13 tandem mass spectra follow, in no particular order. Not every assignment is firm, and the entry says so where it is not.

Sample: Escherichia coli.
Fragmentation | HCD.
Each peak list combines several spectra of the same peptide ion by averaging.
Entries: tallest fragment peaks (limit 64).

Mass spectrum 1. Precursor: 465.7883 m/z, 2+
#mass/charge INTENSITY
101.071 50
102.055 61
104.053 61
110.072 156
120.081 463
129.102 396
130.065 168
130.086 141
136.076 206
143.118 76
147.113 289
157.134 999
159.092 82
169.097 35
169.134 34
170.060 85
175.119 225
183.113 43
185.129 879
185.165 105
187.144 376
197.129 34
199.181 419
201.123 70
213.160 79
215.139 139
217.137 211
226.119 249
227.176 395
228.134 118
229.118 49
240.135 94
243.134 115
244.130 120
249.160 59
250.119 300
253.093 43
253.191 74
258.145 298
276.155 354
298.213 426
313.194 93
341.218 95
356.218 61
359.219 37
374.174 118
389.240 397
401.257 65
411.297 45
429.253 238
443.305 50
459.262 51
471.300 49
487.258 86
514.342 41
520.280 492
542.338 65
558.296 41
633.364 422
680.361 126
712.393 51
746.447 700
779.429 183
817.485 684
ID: IALLMIEK (prob. 99%)
Annotated peaks: 147.113 -> y1 | 276.155 -> y2 | 389.240 -> y3 | 520.280 -> y4 | 633.364 -> y5 | 746.447 -> y6 | 817.485 -> y7 | 185.129 -> b2 | 298.213 -> b3 | 411.297 -> b4 | 542.338 -> b5 | 129.102 -> y1-H2O | 130.086 -> y1-NH3 | 258.145 -> y2-H2O | 157.134 -> a2 | 514.342 -> a5 | 199.181 -> internal LL-CO | 215.139 -> internal IE-CO | 227.176 -> internal LL | 243.134 -> internal IE | 374.174 -> internal MIE | 429.253 -> internal ALLM | 471.300 -> internal LLMI | 487.258 -> internal LMIE | 102.055 -> imm E | 104.053 -> imm M

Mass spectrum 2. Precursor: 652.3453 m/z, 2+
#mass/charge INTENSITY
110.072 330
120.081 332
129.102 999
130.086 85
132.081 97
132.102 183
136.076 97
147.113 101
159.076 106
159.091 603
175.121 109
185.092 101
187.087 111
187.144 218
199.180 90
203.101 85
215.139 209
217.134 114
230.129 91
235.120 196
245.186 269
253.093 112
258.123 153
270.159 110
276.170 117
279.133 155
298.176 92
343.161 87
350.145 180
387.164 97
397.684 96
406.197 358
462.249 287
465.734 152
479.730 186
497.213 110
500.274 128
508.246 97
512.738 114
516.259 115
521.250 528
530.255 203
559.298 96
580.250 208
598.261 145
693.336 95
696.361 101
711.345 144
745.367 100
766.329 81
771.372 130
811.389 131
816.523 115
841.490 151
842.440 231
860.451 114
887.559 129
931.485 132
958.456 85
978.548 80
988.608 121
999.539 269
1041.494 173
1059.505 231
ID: KFWPHDFTLL (prob. 99%)
Annotated peaks: 132.102 -> y1 | 245.186 -> y2 | 842.440 -> y7 | 276.170 -> b2 | 462.249 -> b3 | 559.298 -> b4 | 696.361 -> b5 | 811.389 -> b6 | 406.197 -> b6++ | 958.456 -> b7 | 479.730 -> b7++ | 1059.505 -> b8 | 530.255 -> b8++ | 397.684 -> b6-NH3++ | 1041.494 -> b8-H2O | 521.250 -> b8-H2O++ | 187.144 -> internal TL-CO | 215.139 -> internal TL | 235.120 -> internal PH | 253.093 -> internal HD | 350.145 -> internal PHD | 497.213 -> internal PHDF | 598.261 -> internal PHDFT | 711.345 -> internal PHDFTL | 110.072 -> imm H | 120.081 -> imm F | 159.091 -> imm W

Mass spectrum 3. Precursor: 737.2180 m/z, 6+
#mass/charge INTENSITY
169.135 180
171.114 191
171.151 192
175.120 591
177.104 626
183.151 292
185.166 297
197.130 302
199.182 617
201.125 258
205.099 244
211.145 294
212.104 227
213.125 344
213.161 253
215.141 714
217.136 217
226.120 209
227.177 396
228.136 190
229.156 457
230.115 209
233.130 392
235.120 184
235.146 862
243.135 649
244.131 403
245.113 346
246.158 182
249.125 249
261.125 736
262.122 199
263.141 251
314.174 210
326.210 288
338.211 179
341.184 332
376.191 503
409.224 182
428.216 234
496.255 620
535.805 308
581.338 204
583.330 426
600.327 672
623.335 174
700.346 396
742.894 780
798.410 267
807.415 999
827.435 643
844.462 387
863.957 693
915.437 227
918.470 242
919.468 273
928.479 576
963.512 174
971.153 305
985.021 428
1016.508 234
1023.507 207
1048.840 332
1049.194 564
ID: ILKDHQIVVDIPHGEAWLRDDEERPMILIAGGTGFSYAR (prob. 90%)
Annotated peaks: 175.120 -> y1 | 246.158 -> y2 | 409.224 -> y3 | 496.255 -> y4 | 700.346 -> y6 | 915.437 -> y9 | 1016.508 -> y27+++ | 227.177 -> b2 | 581.338 -> b10++ | 169.135 -> b3-H2O++ | 199.182 -> a2

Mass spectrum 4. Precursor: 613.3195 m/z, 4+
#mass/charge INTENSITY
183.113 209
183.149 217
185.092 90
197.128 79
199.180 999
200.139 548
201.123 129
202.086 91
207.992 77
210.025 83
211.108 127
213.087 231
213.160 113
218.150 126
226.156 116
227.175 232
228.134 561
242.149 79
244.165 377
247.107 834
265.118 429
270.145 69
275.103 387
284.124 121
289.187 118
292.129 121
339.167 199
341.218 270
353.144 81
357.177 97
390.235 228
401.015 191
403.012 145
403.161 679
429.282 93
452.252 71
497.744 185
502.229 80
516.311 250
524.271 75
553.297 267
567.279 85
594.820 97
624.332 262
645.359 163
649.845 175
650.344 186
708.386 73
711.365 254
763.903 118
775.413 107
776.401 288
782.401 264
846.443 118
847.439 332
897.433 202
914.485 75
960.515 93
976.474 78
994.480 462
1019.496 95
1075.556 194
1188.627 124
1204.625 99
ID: IIN[+0.9840]ITSVHEHTPLPDASAYTAAK (prob. 99%)
Annotated peaks: 218.150 -> y2 | 289.187 -> y3 | 390.235 -> y4 | 553.297 -> y5 | 624.332 -> y6 | 711.365 -> y7 | 782.401 -> y8 | 897.433 -> y9 | 994.480 -> y10 | 497.744 -> y10++ | 1204.625 -> y12 | 227.175 -> b2 | 200.139 -> y2-H2O | 201.123 -> y2-NH3 | 976.474 -> y10-H2O | 199.180 -> a2 | 284.124 -> internal PDA

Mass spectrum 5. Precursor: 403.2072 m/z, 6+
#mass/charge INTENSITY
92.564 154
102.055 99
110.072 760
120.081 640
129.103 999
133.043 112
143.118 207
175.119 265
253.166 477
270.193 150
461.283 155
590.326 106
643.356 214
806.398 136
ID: IRFPEHC[+57.0215]GIGIKPCSEEGTKR (prob. 90%)
Annotated peaks: 175.119 -> y1 | 461.283 -> y4 | 590.326 -> y5 | 806.398 -> y7 | 270.193 -> b2 | 643.356 -> b5 | 253.166 -> b2-NH3 | 102.055 -> imm E | 110.072 -> imm H | 120.081 -> imm F | 133.043 -> imm C(cam)

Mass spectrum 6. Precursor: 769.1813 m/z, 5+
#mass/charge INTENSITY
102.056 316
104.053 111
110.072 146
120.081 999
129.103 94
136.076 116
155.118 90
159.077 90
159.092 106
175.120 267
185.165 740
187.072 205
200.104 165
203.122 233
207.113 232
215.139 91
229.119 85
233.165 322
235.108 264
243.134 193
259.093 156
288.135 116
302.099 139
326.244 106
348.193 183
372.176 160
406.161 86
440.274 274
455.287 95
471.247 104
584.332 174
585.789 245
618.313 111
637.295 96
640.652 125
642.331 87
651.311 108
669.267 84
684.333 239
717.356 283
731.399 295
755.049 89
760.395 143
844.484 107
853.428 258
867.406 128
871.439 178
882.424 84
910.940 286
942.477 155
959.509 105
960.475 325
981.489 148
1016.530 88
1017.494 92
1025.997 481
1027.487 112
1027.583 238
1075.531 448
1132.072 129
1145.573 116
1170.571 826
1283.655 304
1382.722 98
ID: IVIEEFLDGEEASFIVMVDGEHVLPMATSQDHKR (prob. 99%)
Annotated peaks: 175.120 -> y1 | 440.274 -> y3 | 871.439 -> y7 | 942.477 -> y8 | 1170.571 -> y10 | 585.789 -> y10++ | 1283.655 -> y11 | 642.331 -> y11++ | 1382.722 -> y12 | 760.395 -> y13++ | 853.428 -> y15++ | 910.940 -> y16++ | 960.475 -> y17++ | 640.652 -> y17+++ | 1025.997 -> y18++ | 684.333 -> y18+++ | 1075.531 -> y19++ | 717.356 -> y19+++ | 1132.072 -> y20++ | 755.049 -> y20+++ | 326.244 -> b3 | 455.287 -> b4 | 584.332 -> b5 | 731.399 -> b6 | 844.484 -> b7 | 959.509 -> b8 | 1016.530 -> b9 | 1145.573 -> b10 | 185.165 -> a2 | 159.077 -> internal AS | 187.072 -> internal GE | 207.113 -> internal SF-CO | 215.139 -> internal IE-CO | 229.119 -> internal LD | 235.108 -> internal SF | 243.134 -> internal IE | 259.093 -> internal EE | 302.099 -> internal DGE | 348.193 -> internal SFI | 372.176 -> internal IEE | 406.161 -> internal EEF | 471.247 -> internal VIEE | 102.056 -> imm E | 104.053 -> imm M | 110.072 -> imm H | 120.081 -> imm F

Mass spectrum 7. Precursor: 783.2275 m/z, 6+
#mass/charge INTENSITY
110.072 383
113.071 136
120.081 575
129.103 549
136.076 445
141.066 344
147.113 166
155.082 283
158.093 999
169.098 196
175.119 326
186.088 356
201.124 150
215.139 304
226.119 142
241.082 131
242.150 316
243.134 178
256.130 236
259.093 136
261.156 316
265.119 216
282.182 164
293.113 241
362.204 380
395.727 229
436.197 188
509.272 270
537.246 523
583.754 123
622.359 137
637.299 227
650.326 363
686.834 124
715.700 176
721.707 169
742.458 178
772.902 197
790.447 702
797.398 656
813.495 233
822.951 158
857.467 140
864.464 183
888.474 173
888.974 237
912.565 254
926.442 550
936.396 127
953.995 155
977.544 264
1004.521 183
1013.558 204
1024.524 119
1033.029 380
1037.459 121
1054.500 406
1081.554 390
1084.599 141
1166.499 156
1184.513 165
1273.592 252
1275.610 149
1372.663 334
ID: IEEEVASILAGFGHGEGHVFNLGHGIHQDVPPEHAGVFVEAVHR (prob. 60%) / another sequence or form (prob. 40%)
Annotated peaks: 175.119 -> y1 | 857.467 -> y7 | 1013.558 -> y9 | 1084.599 -> y10 | 362.204 -> y10+++ | 772.902 -> y14++ | 243.134 -> b2 | 158.093 -> y1-NH3 | 215.139 -> a2 | 242.150 -> internal LAG | 110.072 -> imm H | 120.081 -> imm F

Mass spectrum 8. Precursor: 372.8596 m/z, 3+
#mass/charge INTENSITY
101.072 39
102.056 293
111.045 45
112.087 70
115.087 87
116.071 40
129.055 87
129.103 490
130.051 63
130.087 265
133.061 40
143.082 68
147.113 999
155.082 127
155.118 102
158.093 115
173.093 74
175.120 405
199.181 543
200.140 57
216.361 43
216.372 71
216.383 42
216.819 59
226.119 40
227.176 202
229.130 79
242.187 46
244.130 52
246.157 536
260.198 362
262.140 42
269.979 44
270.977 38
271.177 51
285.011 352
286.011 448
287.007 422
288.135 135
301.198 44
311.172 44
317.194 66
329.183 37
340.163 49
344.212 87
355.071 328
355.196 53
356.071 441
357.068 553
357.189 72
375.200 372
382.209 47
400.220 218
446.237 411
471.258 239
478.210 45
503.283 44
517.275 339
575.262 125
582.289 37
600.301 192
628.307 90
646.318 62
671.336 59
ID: KAEAAEAAEAR (prob. 99%)
Annotated peaks: 175.120 -> y1 | 246.157 -> y2 | 375.200 -> y3 | 446.237 -> y4 | 517.275 -> y5 | 646.318 -> y6 | 200.140 -> b2 | 329.183 -> b3 | 400.220 -> b4 | 471.258 -> b5 | 600.301 -> b6 | 671.336 -> b7 | 158.093 -> y1-NH3 | 229.130 -> y2-NH3 | 357.189 -> y3-H2O | 628.307 -> y6-H2O | 311.172 -> b3-H2O | 382.209 -> b4-H2O | 582.289 -> b6-H2O | 102.056 -> imm E | 112.087 -> imm R-NH3

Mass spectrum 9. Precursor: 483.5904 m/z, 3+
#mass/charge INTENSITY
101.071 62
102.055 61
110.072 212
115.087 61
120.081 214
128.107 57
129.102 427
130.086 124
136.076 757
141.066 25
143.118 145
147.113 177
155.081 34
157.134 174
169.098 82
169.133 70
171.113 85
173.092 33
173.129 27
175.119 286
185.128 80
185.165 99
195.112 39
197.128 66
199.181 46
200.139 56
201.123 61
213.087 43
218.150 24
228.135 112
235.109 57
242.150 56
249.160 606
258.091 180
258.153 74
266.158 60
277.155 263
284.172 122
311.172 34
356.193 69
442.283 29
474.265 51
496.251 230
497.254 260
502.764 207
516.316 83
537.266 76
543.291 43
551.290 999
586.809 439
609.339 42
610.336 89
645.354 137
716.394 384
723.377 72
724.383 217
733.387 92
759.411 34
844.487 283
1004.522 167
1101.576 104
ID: IYAPC[+57.0215]KAEELVR (prob. 99%)
Annotated peaks: 175.119 -> y1 | 516.316 -> y4 | 645.354 -> y5 | 716.394 -> y6 | 844.487 -> y7 | 1004.522 -> y8 | 502.764 -> y8++ | 1101.576 -> y9 | 551.290 -> y9++ | 586.809 -> y10++ | 277.155 -> b2 | 249.160 -> a2 | 169.098 -> internal AP | 200.139 -> internal KA | 235.109 -> internal YA | 258.091 -> internal PC[+57.0215] | 102.055 -> imm E | 136.076 -> imm Y

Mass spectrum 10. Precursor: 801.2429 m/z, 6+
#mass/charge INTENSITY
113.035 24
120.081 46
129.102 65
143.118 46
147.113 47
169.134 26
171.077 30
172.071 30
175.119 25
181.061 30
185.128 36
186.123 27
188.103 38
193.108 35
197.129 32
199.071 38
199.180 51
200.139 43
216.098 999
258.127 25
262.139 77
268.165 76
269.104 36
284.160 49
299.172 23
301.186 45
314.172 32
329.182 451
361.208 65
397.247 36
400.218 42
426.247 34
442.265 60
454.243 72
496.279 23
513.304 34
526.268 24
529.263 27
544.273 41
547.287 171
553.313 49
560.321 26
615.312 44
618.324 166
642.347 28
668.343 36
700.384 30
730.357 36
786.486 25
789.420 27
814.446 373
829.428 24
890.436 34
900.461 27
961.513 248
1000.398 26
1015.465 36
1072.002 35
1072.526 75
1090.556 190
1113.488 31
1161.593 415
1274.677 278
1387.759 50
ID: IGAENSGHVILLDKTTTGDGIVAGLQVLAAMARNHMSLHDLC[+57.0215]SGMK (prob. 60%) / another sequence or form (prob. 40%)
Annotated peaks: 147.113 -> y1 | 1015.465 -> y18++ | 1072.002 -> y19++ | 129.102 -> y1-H2O | 143.118 -> a2

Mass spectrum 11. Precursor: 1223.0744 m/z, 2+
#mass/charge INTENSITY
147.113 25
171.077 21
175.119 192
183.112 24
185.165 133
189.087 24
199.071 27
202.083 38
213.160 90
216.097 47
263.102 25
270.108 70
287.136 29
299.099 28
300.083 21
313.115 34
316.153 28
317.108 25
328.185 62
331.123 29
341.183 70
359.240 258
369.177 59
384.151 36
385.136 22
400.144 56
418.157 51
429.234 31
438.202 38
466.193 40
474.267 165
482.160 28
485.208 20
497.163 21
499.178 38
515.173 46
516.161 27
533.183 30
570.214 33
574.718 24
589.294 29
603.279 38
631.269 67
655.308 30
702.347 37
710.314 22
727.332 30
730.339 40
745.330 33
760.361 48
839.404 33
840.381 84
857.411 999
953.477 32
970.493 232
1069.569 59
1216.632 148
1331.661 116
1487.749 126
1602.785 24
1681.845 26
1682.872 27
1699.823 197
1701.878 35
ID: IVDTN[+0.9840]SDPDGVDFVIPGNDDAIR (prob. 99%)
Annotated peaks: 175.119 -> y1 | 359.240 -> y3 | 474.267 -> y4 | 589.294 -> y5 | 760.361 -> y7 | 857.411 -> y8 | 970.493 -> y9 | 1069.569 -> y10 | 1216.632 -> y11 | 1331.661 -> y12 | 1487.749 -> y14 | 1602.785 -> y15 | 1699.823 -> y16 | 213.160 -> b2 | 328.185 -> b3 | 429.234 -> b4 | 839.404 -> y8-H2O | 840.381 -> y8-NH3 | 953.477 -> y9-NH3 | 185.165 -> a2 | 263.102 -> internal DF | 270.108 -> internal PDG | 316.153 -> internal VDT | 369.177 -> internal PDGV | 384.151 -> internal PGND | 385.136 -> internal DPDG | 499.178 -> internal PGNDD | 570.214 -> internal PGNDDA | 631.269 -> internal PDGVDF

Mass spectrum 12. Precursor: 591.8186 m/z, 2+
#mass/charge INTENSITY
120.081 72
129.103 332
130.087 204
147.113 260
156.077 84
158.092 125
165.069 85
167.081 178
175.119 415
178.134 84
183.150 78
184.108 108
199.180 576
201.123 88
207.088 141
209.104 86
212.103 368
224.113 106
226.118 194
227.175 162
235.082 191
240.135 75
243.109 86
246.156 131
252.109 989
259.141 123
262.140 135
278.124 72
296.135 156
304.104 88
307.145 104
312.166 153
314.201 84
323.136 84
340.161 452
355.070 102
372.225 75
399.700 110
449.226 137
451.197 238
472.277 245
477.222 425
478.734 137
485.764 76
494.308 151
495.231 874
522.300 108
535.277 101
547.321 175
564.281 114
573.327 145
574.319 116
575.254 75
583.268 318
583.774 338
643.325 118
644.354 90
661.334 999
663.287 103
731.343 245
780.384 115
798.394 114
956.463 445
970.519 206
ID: IISAHPIGSC[+57.0215]K (prob. 99%)
Annotated peaks: 147.113 -> y1 | 307.145 -> y2 | 451.197 -> y4 | 564.281 -> y5 | 661.334 -> y6 | 798.394 -> y7 | 399.700 -> y7++ | 956.463 -> y9 | 478.734 -> y9++ | 535.277 -> y10++ | 227.175 -> b2 | 522.300 -> b5 | 129.103 -> y1-H2O | 130.087 -> y1-NH3 | 643.325 -> y6-H2O | 780.384 -> y7-H2O | 199.180 -> a2 | 494.308 -> a5 | 278.124 -> internal SAH-H2O | 296.135 -> internal SAH

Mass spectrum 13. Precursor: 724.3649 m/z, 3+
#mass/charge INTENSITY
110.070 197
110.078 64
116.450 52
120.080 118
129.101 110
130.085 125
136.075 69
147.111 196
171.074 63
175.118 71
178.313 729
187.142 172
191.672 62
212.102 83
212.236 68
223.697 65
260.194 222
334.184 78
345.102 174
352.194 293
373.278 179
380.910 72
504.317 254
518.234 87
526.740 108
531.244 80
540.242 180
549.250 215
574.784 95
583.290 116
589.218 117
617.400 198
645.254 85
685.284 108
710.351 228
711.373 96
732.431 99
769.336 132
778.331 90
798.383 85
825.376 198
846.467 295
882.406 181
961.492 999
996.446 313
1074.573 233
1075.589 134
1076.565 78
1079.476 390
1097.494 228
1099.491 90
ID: ITHPNFN[+0.9840]GNTLDNDIMLIK (prob. 95%)
Annotated peaks: 147.111 -> y1 | 260.194 -> y2 | 373.278 -> y3 | 187.142 -> y3++ | 504.317 -> y4 | 617.400 -> y5 | 732.431 -> y6 | 846.467 -> y7 | 961.492 -> y8 | 1074.573 -> y9 | 352.194 -> b3 | 710.351 -> b6 | 825.376 -> b7 | 882.406 -> b8 | 996.446 -> b9 | 1097.494 -> b10 | 549.250 -> b10++ | 129.101 -> y1-H2O | 130.085 -> y1-NH3 | 334.184 -> b3-H2O | 1079.476 -> b10-H2O | 540.242 -> b10-H2O++ | 212.102 -> internal PN | 345.102 -> internal DND | 645.254 -> internal PNFN[+0.9840]GN | 110.070 -> imm H | 120.080 -> imm F | 1075.589 -> y9 iso1